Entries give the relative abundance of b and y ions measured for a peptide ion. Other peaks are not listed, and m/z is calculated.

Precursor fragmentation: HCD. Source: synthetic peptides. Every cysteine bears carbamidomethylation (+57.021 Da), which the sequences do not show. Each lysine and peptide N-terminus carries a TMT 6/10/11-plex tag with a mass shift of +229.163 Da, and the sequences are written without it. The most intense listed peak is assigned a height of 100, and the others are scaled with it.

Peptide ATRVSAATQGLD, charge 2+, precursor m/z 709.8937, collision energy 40
134.045 <9> = y1
247.129 <20> = y2
301.207 <14> = b1
304.150 <2> = y3
402.255 <6> = b2
408.250 <10> = b6^2
432.209 <3> = y4
443.769 <21> = b7^2
494.293 <30> = b8^2
533.257 <1> = y5
558.322 <70> = b9^2
586.833 <100> = b10^2
643.375 <14> = b11^2
657.424 <2> = b4
744.457 <4> = b5
815.494 <9> = b6
886.531 <10> = b7
987.578 <13> = b8
1017.532 <3> = y10
1115.637 <8> = b9
1118.580 <2> = y11
1172.658 <19> = b10

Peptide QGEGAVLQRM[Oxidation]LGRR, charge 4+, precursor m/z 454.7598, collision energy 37
175.119 <60> = y1
194.624 <3> = y3^2
251.166 <4> = y4^2
331.220 <1> = y2
349.206 <2> = y8^3
358.229 <39> = b1
382.229 <4> = y9^3
388.242 <4> = y3
405.908 <1> = y10^3
415.250 <81> = b2
424.915 <5> = y11^3
466.764 <4> = y7^2
501.326 <2> = y4
523.306 <12> = y8^2
544.293 <38> = b3
572.840 <6> = y9^2
584.835 <2> = b9^2
601.314 <100> = b4
608.359 <2> = y10^2
636.870 <6> = y11^2
648.361 <1> = y5
672.351 <64> = b5
729.902 <2> = y13^2
743.406 <4> = b12^2
771.420 <14> = b6
884.504 <2> = b7
1012.562 <1> = b8

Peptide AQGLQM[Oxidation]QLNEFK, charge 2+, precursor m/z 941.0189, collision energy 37
301.207 <85> = b1
376.276 <100> = y1
429.266 <78> = b2
486.287 <79> = b3
523.344 <92> = y2
599.371 <89> = b4
652.387 <39> = y3
727.430 <96> = b5
766.430 <65> = y4
874.465 <13> = b6
879.514 <45> = y5
1002.524 <10> = b7
1007.572 <30> = y6
1115.608 <4> = b8
1154.608 <3> = y7
1229.651 <5> = b9
1282.666 <1> = y8
1358.694 <5> = b10
1505.762 <2> = b11

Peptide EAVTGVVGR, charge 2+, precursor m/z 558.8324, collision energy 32
175.119 <40> = y1
232.140 <7> = y2
359.213 <41> = b1
430.250 <26> = b2
487.299 <10> = y5
529.318 <33> = b3
588.346 <25> = y6
630.366 <18> = b4
687.387 <93> = b5
758.452 <83> = y8
786.456 <100> = b6
885.524 <40> = b7
942.546 <26> = b8

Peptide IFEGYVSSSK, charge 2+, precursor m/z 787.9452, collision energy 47
343.254 <100> = b1
376.276 <23> = y1
463.308 <17> = y2
490.323 <29> = b2
550.340 <12> = y3
619.365 <28> = b3
637.372 <17> = y4
676.387 <32> = b4
736.440 <6> = y5
839.450 <11> = b5
899.504 <1> = y6
938.518 <3> = b6
956.525 <3> = y7
1025.551 <1> = b7

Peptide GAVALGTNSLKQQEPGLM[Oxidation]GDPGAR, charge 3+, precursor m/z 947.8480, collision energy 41
175.119 <13> = y1
246.156 <1> = y2
287.192 <7> = b1
303.178 <1> = y3
358.229 <16> = b2
400.230 <100> = y4
457.297 <15> = b3
528.334 <17> = b4
641.418 <5> = b5
698.440 <3> = b6
735.956 <2> = b11^2
799.488 <1> = b7
799.985 <1> = b12^2
913.530 <2> = b8
928.536 <2> = b14^2
1000.562 <2> = b9

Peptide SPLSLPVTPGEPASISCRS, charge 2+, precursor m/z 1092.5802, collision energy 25
317.202 <36> = b1
509.214 <7> = y4
527.339 <9> = b3
614.371 <20> = b4
622.298 <2> = y5
709.330 <3> = y6
727.455 <100> = b5
729.356 <3> = y14^2
785.898 <2> = y15^2
877.420 <31> = y8
923.576 <17> = b7
934.483 <22> = y18^2
1024.624 <35> = b8
1040.059 <13> = b18^2
1160.536 <34> = y11
1261.584 <11> = y12
1307.741 <11> = b11
1457.705 <35> = y14
1570.789 <2> = y15

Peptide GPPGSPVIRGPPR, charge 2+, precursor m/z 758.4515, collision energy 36
175.119 <83> = y1
272.172 <8> = y2
287.192 <99> = b1
369.224 <28> = y3
384.244 <24> = b2
426.246 <59> = y4
538.319 <17> = b4
545.832 <25> = b9^2
574.343 <21> = b10^2
615.359 <100> = y12^2
625.351 <38> = b5
671.396 <17> = b12^2
821.472 <24> = b7
891.552 <19> = y8
934.556 <15> = b8
978.584 <7> = y9
1090.657 <25> = b9
1132.659 <19> = y11
1147.678 <14> = b10
1229.711 <23> = y12

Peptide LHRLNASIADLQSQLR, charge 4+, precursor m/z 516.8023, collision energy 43
175.119 <45> = y1
252.150 <2> = y4^2
288.203 <13> = y2
318.711 <3> = b3^2
343.254 <10> = b1
416.262 <10> = y3
432.274 <7> = b5^2
467.793 <13> = b6^2
480.313 <6> = b2
503.294 <70> = y4
511.309 <65> = b7^2
567.851 <27> = b8^2
603.369 <16> = b9^2
631.352 <27> = y5
660.883 <100> = b10^2
744.436 <5> = y6
859.463 <4> = y7

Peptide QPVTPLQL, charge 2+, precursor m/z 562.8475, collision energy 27
132.102 <3> = y1
260.160 <20> = y2
358.229 <9> = b1
470.297 <20> = y4
554.350 <17> = b3
571.345 <2> = y5
655.398 <100> = b4
865.534 <42> = b6
993.593 <3> = b7

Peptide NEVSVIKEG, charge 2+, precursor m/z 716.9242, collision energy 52
344.213 <60> = b1
473.256 <100> = b2
545.321 <2> = y8^2
562.340 <10> = y3
572.324 <41> = b3
659.356 <45> = b4
675.424 <4> = y4
758.425 <5> = b5
774.492 <1> = y5